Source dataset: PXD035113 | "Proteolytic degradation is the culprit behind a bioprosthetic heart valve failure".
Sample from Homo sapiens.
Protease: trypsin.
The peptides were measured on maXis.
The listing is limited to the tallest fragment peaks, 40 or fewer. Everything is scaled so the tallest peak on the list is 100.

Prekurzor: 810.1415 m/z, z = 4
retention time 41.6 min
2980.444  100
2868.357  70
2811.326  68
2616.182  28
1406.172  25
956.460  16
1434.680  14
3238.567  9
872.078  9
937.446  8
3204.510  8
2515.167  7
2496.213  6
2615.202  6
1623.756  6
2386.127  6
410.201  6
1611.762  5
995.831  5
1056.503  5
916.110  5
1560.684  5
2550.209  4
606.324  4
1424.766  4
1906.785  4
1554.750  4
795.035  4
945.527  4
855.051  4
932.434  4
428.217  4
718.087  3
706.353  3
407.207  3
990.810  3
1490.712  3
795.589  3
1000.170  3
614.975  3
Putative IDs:
#1 EQLGPVTQEFWDNLEKETEGLRQEM[Oxidation]SK | 20%
#2 EQLGPVTQEFW[Oxidation]DNLEKETEGLRQEMSK | 10%
Peak annotations, taking the likeliest candidate: 410.201 -> b4-H2O; 428.217 -> b4; 606.324 -> b6-H2O; 872.078 -> y21(3+); 937.446 -> y23(3+); 956.460 -> y24(3+); 1434.680 -> y12-NH3; 1490.712 -> y25(2+); 1554.750 -> y26(2+); 2550.209 -> y21-CH4SO; 2980.444 -> y25